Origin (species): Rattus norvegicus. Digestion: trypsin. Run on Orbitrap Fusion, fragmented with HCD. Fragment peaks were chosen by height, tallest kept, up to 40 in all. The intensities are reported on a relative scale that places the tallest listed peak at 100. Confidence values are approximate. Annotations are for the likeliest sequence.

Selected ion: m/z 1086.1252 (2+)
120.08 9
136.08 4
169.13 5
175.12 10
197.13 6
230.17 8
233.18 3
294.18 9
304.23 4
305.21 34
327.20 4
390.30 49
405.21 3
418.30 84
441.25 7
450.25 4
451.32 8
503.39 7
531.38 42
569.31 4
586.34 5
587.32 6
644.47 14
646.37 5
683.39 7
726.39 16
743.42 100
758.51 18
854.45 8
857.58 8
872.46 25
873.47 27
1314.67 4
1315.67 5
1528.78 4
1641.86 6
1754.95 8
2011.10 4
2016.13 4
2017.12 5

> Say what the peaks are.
[(175.12, "y1 +R"), (450.25, "y3 +FQ"), (646.37, "y5 +PV"), (743.42, "y6 +P"), (872.46, "y7 +E"), (1314.67, "y11"), (418.30, "b1 +(tmtpro)-I"), (531.38, "b2 +I"), (644.47, "b3 +I"), (758.51, "b4 +N"), (857.58, "b5 +V"), (726.39, "y6-NH3"), (854.45, "y7-H2O"), (390.30, "a1"), (503.39, "a2"), (169.13, "PV-CO internal"), (197.13, "PV internal"), (294.18, "PPV internal"), (327.20, "INV internal"), (441.25, "PPVF internal"), (569.31, "PPVFQ internal"), (120.08, "imm. F"), (305.21, "intact tag"), (873.47, "y7 isotope"), (1315.67, "y11 isotope")]

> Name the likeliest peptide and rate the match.
#1 (tmtpro)-IIINVLDVDEPPVFQR: high

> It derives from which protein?
Cadherin-5 (Cdh5, F1M7E5), residues 350 to 365.

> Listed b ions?
b1, b2, b3, b4 and b5.

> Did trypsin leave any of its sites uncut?
None.